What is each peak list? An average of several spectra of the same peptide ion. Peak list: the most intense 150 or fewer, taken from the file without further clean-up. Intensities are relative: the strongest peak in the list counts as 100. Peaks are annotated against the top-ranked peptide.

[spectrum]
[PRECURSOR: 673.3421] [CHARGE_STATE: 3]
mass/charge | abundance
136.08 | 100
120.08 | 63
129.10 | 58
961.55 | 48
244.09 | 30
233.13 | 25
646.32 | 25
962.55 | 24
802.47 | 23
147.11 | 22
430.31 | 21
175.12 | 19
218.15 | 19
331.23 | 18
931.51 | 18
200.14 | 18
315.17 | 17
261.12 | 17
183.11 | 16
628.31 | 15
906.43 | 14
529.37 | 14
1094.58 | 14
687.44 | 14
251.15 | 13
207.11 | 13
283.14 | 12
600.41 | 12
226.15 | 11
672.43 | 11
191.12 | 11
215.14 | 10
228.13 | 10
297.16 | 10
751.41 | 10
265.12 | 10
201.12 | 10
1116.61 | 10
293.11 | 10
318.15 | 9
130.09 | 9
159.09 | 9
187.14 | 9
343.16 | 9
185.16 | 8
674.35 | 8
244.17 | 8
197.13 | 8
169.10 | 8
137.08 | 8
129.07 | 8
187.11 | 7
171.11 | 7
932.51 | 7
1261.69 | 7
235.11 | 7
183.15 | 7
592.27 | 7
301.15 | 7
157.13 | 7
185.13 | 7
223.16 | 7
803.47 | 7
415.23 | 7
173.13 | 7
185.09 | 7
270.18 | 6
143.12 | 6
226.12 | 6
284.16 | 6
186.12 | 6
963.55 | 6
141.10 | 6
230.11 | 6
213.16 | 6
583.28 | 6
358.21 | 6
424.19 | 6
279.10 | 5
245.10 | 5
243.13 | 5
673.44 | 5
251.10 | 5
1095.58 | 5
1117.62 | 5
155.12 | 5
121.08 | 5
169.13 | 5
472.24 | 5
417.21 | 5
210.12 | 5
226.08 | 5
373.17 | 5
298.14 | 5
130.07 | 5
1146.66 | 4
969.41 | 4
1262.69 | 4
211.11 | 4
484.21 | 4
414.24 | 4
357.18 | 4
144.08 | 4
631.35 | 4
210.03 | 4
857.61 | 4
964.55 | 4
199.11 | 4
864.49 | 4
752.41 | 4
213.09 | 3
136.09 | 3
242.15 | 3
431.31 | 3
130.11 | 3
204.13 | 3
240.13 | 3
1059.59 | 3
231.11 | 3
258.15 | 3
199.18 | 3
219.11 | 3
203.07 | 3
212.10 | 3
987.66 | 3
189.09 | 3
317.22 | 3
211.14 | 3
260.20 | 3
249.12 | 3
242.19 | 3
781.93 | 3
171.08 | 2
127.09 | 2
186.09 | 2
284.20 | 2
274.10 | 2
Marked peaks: F immonium = 120.08, F immonium isotope = 121.08, y1-H2O = 129.10, y1-NH3 = 130.09, y1-H2O isotope = 130.11, Y immonium = 136.08, Y immonium isotope = 137.08, internal AV-CO = 143.12, y1 = 147.11, internal IA-CO = 157.13, internal VS-H2O = 169.10, internal AV = 171.11, internal IA = 185.13, internal VI-CO = 185.16, internal VS = 187.11, internal TP = 199.11, a2 = 200.14, y2-NH3 = 201.12, internal N[Deamidated]S = 203.07, internal SF-CO = 207.11, b2-H2O = 210.12, b2-NH3 = 211.11, internal VI = 213.16, y2 = 218.15, b2 = 228.13, internal FT-H2O = 231.11, internal PY-CO = 233.13, internal SF = 235.11, internal SAV-H2O = 240.13, internal FT = 249.12, internal SAV = 258.15, internal PY = 261.12, internal YE-CO = 265.12, internal AVV = 270.18, internal N[Deamidated]SA = 274.10, internal VIA = 284.20, internal YE = 293.11, b3-H2O = 297.16, b3-NH3 = 298.14, b3 = 315.17, y3 = 331.23, internal N[Deamidated]SAV = 373.17, internal PYY = 424.19, y4 = 430.31, y4 isotope = 431.31, y5 = 529.37, y6 = 600.41, b6-H2O = 646.32, y7 = 687.44, y8 = 802.47, y8 isotope = 803.47, b8-H2O = 906.43, y9 = 931.51, y9 isotope = 932.51, y10 = 1094.58, y10 isotope = 1095.58
Rank 1: QVSFTTPYYEN[Deamidated]SAVVIAK
How sure: high, 99%
Mods: deamidation on N11
Monoisotopic mass: 2017.0044 Da
Cleavages seen: 12 of 17
Residues whose order the peaks leave open: Q1-V2, F4-Y8

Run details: Organism of origin: Escherichia coli. How were the ions fragmented? By HCD.